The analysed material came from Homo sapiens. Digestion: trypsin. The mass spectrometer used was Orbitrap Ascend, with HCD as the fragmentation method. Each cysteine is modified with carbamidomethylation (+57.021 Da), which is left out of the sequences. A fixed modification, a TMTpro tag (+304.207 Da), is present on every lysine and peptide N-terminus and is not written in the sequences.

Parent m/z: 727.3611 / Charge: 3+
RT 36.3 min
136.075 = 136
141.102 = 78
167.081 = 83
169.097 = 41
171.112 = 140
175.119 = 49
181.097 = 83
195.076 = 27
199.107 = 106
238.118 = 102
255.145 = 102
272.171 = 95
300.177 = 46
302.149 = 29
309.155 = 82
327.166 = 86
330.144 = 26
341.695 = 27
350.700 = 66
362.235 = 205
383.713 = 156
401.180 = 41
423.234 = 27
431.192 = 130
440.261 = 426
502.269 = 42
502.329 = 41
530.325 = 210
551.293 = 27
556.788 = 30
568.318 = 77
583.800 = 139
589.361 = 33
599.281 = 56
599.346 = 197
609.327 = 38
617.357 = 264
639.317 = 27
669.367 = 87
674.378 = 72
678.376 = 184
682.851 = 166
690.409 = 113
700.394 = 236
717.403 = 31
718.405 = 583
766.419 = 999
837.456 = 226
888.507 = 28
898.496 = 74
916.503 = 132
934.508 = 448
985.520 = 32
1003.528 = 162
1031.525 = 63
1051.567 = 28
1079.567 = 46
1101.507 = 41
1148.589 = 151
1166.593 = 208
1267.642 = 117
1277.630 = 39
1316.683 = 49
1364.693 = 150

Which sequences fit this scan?
GPASTPTYS(ph)PAPTQPAPR
ID confidence: very high
Next best: none in contention

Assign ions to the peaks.
136.075 Y immonium; 141.102 int(PA-CO); 169.097 int(PA); 171.112 int(TP-CO); 175.119 y1; 181.097 int(TP-H2O); 199.107 int(TP); 255.145 y2-NH3; 272.171 y2; 309.155 int(PTQ-H2O); 327.166 int(PTQ); 362.235 b1; 383.713 y7++; 423.234 y4-NH3; 440.261 y4; 502.269 y10-H3PO4++; 502.329 a3; 530.325 b3; 551.293 y5-NH3; 568.318 y5; 583.800 y11-H3PO4++; 589.361 a4; 599.346 b4-H2O; 617.357 b4; 669.367 y6; 682.851 y13-H3PO4++; 690.409 a5; 700.394 b5-H2O; 718.405 b5; 766.419 y7; 837.456 y8; 888.507 a7; 898.496 b7-H2O; 916.503 b7; 934.508 y9; 1003.528 y10-H3PO4; 1051.567 a8; 1079.567 b8; 1101.507 y10; 1148.589 b9-H3PO4; 1166.593 y11-H3PO4; 1267.642 y12-H3PO4; 1316.683 b11-H3PO4; 1364.693 y13-H3PO4

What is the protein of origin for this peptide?
Coiled-coil and C2 domain-containing protein 1A (CC2D1A, Q6P1N0), residues 200 to 217.

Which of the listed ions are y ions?
y1, y2, y4, y5, y6, y7, y8, y9 and y10.